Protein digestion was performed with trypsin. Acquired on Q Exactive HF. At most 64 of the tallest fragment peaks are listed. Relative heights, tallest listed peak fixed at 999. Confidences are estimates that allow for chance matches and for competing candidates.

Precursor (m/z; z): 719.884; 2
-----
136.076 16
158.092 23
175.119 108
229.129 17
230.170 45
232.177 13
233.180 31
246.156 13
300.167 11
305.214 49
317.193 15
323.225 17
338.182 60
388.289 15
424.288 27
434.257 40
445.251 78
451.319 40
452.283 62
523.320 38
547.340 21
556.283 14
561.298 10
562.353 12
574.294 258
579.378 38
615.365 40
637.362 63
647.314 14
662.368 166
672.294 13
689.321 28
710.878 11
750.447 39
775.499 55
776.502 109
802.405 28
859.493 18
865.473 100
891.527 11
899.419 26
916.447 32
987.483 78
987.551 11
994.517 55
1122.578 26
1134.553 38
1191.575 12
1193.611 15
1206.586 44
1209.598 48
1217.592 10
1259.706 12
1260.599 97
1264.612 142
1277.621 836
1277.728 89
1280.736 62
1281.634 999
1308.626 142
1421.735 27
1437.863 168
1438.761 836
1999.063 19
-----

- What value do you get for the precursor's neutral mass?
  1437.753 Da [(m/z − 1.00728) × 2].

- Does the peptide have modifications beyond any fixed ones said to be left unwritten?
  Yes, this peptide has a TMTpro tag on the N-terminus and deamidation on N5.

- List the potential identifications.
  [TMTpro]-FANLN[Deamidated]EQAAR (high)

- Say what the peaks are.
  y1-NH3 at 158.092, y1 at 175.119, y2-NH3 at 229.129, y2 at 246.156, y3-NH3 at 300.167, whole tag at 305.214, y3 at 317.193, a1 at 424.288, y4 at 445.251, b1 at 452.283, b2 at 523.320, y5-H2O at 556.283, y5 at 574.294, b3 at 637.362, y6-NH3 at 672.294, y6 at 689.321, precursor-H2O(2+) at 710.878, b4 at 750.447, y7 at 802.405, b5 at 865.473, y8-NH3 at 899.419, y8 at 916.447, y9 at 987.483, b6 at 994.517, b7 at 1122.578, b8 at 1193.611, precursor at 1438.761

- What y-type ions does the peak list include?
  y1, y2, y3, y4, y5, y6, y7, y8 and y9.

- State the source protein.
  Alpha-internexin (Ina, P23565), residues 291 to 300.